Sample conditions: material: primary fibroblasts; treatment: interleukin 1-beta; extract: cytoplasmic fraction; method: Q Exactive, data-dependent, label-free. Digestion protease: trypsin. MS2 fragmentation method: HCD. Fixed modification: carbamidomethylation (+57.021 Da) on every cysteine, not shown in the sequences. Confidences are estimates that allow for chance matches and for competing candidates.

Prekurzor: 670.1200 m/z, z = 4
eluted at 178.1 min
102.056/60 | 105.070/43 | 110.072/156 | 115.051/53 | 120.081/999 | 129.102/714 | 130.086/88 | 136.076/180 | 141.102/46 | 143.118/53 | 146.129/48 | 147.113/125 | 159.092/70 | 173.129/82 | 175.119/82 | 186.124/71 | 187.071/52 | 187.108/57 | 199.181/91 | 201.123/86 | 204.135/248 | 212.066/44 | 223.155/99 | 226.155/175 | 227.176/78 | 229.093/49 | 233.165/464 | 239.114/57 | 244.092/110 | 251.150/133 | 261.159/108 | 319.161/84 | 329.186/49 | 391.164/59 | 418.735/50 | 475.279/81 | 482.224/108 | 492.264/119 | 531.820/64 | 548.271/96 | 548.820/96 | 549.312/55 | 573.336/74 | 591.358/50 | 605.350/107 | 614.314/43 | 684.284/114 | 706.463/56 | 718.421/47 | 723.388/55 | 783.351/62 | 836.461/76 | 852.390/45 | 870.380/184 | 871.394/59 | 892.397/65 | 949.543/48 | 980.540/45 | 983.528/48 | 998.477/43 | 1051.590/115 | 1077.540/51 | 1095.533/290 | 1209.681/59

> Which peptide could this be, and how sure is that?
- IFGGEIKTHILLFLPKSVSDYDGK	confident, 99%

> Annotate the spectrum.
y1	147.113
y2	204.135
y3	319.161
y4	482.224
y6	684.284
y7	783.351
y8	870.380
y9	998.477
y10	1095.533
y10(2+)	548.271
b2	261.159
b9	983.528
b9(2+)	492.264
b11(2+)	605.350
y1-H2O	129.102
y1-NH3	130.086
y2-H2O	186.124
y2-NH3	187.108
a2	233.165
int. GG	115.051
int. GE	187.071
int. IL-CO	199.181
int. HI-CO	223.155
int. PK	226.155
int. IL	227.176
int. TH	239.114
int. GGE	244.092
int. HI	251.150
int. PKSVSD	614.314
immonium E	102.056
immonium H	110.072
immonium F	120.081
immonium Y	136.076